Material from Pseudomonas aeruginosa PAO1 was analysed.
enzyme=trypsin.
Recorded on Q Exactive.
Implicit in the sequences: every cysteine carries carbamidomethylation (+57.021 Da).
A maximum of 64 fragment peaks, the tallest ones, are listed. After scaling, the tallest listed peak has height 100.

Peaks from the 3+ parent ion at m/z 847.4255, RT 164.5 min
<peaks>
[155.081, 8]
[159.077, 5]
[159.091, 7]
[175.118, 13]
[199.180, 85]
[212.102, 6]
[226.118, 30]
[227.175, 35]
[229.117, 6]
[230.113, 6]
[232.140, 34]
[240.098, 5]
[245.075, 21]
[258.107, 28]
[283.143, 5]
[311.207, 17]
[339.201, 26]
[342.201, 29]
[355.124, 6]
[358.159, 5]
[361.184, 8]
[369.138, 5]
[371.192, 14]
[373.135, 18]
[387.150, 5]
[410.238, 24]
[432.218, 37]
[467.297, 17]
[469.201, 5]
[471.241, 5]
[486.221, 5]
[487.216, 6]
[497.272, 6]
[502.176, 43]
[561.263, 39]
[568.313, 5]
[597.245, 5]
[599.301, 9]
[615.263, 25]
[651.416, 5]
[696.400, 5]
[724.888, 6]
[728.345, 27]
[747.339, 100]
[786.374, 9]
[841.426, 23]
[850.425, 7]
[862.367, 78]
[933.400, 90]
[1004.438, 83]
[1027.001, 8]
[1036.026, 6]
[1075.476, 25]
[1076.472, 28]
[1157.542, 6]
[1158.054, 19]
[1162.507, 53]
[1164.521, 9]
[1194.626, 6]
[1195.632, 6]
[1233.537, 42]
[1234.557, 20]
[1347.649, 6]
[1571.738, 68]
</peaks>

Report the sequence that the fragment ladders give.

Since the precursor at m/z 847.4255 has charge 3+, its neutral mass is 2539.255 Da.

Starting from water plus a proton (19.018), the y series reads from the C-terminus:
y1 175.118: +156.100 = R
y2 232.140: +57.022 = G
y3 361.184: +129.044 = E
y4 432.218: +71.034 = A
y5 561.263: +129.045 = E
y6 747.339: +186.076 = W
y7 862.367: +115.028 = D
y8 933.400: +71.033 = A
y9 1004.438: +71.038 = A
y10 1075.476: +71.038 = A
y11 1162.507: +87.031 = S
y12 1233.537: +71.030 = A
y 1571.738: +338.201 = a gap, not read here
Intact peptide (MH+) less the final y ion: 968.52 = a gap, not read here

b series read N-terminus first; origin at a proton (1.007):
b2 227.175: +226.168 = possibly L/I + L/I
b3 342.201: +115.026 = D
b4 471.241: +129.040 = E
b5 599.301: +128.060 = Q
b6 728.345: +129.044 = E
b7 841.426: +113.081 = L/I
b 1194.626: +353.200 = a gap, not read here

The complement of y 1571.738 lies 128.11 from b 841.426: K
The complement of y 1571.738 lies 225.09 from b 1194.626: a gap that could be P + Q
The complement of y 1233.537 lies 113.11 from b 1194.626: L/I

Putting the steps together: [226.168 Da]DEQELK[225.09 Da]LASAAADWEAEGR. This is not a full sequence. L stands for leucine or isoleucine, which have the same mass.

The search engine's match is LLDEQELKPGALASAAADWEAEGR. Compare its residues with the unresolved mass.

- LL: calculated 226.168, observed 226.168
- PGA: calculated 225.111, observed 225.09
Its calculated mass is 2539.255 Da, and the precursor gives 2539.255.

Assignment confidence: firm, 99%
Identified fragments: y6 (747.339), y8 (933.400), a2 (199.180), y9 (1004.438), y7 (862.367), y16 (1571.738), y11 (1162.507), internal-DEQE (502.176), y12 (1233.537), y5 (561.263), y4 (432.218), b2 (227.175), y2 (232.140), internal-PGA (226.118), b3 (342.201), internal-EQ (258.107), y10 iso1 (1076.472), b6 (728.345), internal-PGAL (339.201), y10 (1075.476), internal-PGALA (410.238), b7 (841.426), internal-DE (245.075), internal-DEQ (373.135), internal-QEL (371.192), y1 (175.118), b5 (599.301), y16 2+ (786.374), y3 (361.184), y20-NH3 2+ (1027.001), internal-PG (155.081), imm. W (159.091), y17 2+ (850.425), b11 iso1 (1195.632), b14-NH3 2+ (724.888), y22 2+ (1157.542), internal-LD (229.117), internal-DEQ-H2O (355.124), b11 (1194.626), internal-ASA (230.113), internal-ASA-H2O (212.102), internal-PGALAS (497.272), b4 (471.241), internal-LDEQ (486.221), internal-EQ-H2O (240.098), internal-EQE (387.150), internal-AS (159.077), internal-EQE-H2O (369.138), internal-LDE (358.159)